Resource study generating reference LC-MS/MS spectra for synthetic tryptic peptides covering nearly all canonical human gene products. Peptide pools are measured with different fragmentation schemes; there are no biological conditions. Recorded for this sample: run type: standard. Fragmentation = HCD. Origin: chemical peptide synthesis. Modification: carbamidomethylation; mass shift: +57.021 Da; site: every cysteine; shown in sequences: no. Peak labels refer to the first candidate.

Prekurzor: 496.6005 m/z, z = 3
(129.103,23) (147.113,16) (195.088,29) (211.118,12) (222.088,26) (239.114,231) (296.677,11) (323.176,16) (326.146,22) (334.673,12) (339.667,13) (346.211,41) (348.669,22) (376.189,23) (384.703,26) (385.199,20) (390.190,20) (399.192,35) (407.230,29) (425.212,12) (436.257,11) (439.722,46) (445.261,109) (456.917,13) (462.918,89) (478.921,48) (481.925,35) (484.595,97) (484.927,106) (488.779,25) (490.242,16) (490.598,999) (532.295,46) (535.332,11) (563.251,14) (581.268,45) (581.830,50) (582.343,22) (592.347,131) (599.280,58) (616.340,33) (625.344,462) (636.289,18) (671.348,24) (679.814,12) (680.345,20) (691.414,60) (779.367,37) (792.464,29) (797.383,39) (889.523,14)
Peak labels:
490.598,prec-H2O+++
625.344,y12++
239.114,b2
592.347,y5
445.261,y8++
462.918,y13+++
691.414,y6
599.280,b6
581.830,y11++
532.295,y10++
439.722,b9-H2O++
581.268,b6-H2O
346.211,y6++
797.383,b8
779.367,b8-H2O
399.192,b8++
616.340,y12-H2O++
407.230,y3
792.464,y7
488.779,y9++
671.348,b13++
129.103,y1-H2O
326.146,b3
348.669,b7++
390.190,b8-H2O++
147.113,y1
889.523,y8
339.667,b7-H2O++
425.212,b4
211.118,a2
436.257,y8-H2O++
535.332,y4
296.677,y5++
Proposed peptide: THSVSSPTVGKPYK
Chance of being right: 0.99
Molecular formula: C66H106N18O21; Theoretical neutral mass: 1486.7780 Da; Intensity explained: 84%; Residues whose order the peaks leave open: P12-Y13